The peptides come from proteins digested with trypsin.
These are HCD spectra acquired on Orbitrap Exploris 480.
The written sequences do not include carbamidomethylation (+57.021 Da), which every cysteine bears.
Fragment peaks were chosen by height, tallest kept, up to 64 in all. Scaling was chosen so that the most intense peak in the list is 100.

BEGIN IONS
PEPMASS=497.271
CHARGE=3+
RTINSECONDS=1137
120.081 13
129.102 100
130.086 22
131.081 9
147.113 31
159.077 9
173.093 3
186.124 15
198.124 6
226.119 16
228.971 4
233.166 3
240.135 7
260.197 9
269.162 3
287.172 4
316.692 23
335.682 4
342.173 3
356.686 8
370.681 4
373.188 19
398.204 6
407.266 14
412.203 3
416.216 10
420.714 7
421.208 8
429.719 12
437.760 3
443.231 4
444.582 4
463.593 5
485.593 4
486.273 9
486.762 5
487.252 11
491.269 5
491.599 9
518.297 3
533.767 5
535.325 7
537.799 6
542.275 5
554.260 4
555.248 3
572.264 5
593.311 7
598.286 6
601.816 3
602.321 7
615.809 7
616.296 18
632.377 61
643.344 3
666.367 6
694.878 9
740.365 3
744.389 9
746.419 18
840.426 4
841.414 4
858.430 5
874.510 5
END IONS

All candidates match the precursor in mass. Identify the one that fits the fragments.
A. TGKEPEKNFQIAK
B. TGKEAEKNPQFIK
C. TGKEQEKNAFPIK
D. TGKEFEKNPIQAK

Final answer: B, TGKEAEKNPQFIK. Matched b and y ion counts: 8 for A, 23 for B, 10 for C and 8 for D.

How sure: 99%
Fragment annotation: y1-H2O (129.102), y5 (632.377), y1 (147.113), y5++ (316.692), y1-NH3 (130.086), int(PQF) (373.188), b6 (616.296), y6 (746.419), int(PQ) (226.119), int(GK) (186.124), y3 (407.266), imm(F) (120.081), b8++ (429.719), b5 (487.252), b4 (416.216), y12++ (694.878), a2 (131.081), precursor-NH3+++ (491.599), b7 (744.389), b2 (159.077), y2 (260.197), int(PQFI) (486.273), b8-NH3++ (421.208), y10++ (602.321), y4 (535.325), y10-H2O++ (593.311), b8-H2O++ (420.714), b11++ (615.809), b4-H2O (398.204), int(PQ-CO) (198.124), y9++ (537.799), b6-H2O (598.286), y11++ (666.367), precursor-H2O+++ (491.269), y12+++ (463.593), b10++ (542.275), b8 (858.430), b10-NH3++ (533.767), y7 (874.510), y11+++ (444.582), b8-H2O (840.426), b3 (287.172), y4-NH3 (518.297), b3-H2O (269.162), y7++ (437.760)